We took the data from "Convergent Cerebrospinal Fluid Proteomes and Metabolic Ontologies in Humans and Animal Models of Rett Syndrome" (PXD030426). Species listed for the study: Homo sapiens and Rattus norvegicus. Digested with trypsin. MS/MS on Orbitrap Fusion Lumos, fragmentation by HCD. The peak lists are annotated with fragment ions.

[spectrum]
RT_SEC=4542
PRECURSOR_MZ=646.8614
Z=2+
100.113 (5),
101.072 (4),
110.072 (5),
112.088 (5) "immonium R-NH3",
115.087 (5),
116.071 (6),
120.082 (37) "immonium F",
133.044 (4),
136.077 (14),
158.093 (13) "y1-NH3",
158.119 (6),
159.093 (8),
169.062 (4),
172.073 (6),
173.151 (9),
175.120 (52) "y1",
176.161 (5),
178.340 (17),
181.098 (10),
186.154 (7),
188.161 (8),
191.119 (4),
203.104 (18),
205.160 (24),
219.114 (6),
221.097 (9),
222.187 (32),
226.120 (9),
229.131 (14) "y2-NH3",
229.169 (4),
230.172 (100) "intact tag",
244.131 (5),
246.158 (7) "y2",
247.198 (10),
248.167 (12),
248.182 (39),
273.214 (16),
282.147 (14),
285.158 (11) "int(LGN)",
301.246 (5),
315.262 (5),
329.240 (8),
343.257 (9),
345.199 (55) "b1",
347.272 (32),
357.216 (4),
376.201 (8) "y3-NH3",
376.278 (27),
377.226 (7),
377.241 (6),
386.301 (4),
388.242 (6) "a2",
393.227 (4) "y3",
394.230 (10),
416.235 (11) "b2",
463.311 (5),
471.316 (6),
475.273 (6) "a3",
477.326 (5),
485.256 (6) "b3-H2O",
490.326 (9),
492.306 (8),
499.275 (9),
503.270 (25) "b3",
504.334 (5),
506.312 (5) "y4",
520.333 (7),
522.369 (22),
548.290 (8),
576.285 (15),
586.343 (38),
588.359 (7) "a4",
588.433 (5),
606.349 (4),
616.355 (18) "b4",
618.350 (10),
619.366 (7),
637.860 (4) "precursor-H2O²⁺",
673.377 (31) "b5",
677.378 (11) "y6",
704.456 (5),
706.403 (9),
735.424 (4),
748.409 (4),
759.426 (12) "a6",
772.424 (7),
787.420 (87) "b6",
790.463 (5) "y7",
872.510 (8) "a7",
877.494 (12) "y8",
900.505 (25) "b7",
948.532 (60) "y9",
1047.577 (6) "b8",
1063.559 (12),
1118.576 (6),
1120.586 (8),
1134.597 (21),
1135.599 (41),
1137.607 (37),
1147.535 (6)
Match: [+229.1629]-DASLGNLFAR, 0.99
Theoretical neutral mass: 1291.7087 Da
Precursor error: -0.4 ppm
Backbone bonds with an ion: 9 of 9
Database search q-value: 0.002
From protein: Protein FAM3C (FAM3C, Q92520)
Protein positions: 32-41
Taxon: Homo sapiens
Observed mass: 1291.708 Da
Termini: one end was not made by the enzyme